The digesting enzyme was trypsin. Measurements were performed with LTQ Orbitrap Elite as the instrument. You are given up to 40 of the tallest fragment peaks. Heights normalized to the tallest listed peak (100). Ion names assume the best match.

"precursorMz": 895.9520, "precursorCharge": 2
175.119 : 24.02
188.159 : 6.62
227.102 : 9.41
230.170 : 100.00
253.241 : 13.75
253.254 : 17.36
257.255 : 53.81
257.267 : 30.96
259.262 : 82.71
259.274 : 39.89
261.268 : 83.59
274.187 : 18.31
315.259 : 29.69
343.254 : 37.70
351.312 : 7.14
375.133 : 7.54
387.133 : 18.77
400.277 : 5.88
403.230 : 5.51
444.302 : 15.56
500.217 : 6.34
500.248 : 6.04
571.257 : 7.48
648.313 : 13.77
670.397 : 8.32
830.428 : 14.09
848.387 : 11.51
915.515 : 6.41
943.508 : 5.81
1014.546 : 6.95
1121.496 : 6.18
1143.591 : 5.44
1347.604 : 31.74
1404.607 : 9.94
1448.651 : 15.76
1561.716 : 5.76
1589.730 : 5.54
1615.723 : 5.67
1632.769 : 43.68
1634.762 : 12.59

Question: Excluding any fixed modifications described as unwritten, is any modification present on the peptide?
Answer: Yes - a TMT 6/10/11-plex tag on the N-terminus and carbamidomethylation on C5.

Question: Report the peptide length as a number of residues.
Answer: It has 13 residues.

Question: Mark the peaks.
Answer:
- 230.170: intact tag
- 343.254: b1
- 1347.604: y11
- 315.259: a1
- 175.119: y1
- 387.133: PEC(+57.02) internal
- 274.187: y2
- 1448.651: y12
- 444.302: b2
- 830.428: b5
- 648.313: y5
- 848.387: y7
- 670.397: b4
- 375.133: EMN internal
- 571.257: PEC(+57.02)LA internal
- 1014.546: b7
- 915.515: a6
- 500.217: PEC(+57.02)L internal
- 500.248: y4-NH3
- 943.508: b6
- 403.230: y3
- 1143.591: b8

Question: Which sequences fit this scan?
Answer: (+229.16)-LTPEC(+57.02)LAEMNEVR (99%)

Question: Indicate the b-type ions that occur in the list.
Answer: b1, b2, b4, b5, b6, b7 and b8.

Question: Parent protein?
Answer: Golgi apparatus protein 1 (MGAL_10B091160, A0A8B6HJY5), residues 407 to 419.

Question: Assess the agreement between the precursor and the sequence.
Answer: Calc. m/z 895.9525, error -0.6 ppm.

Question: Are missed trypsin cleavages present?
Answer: No.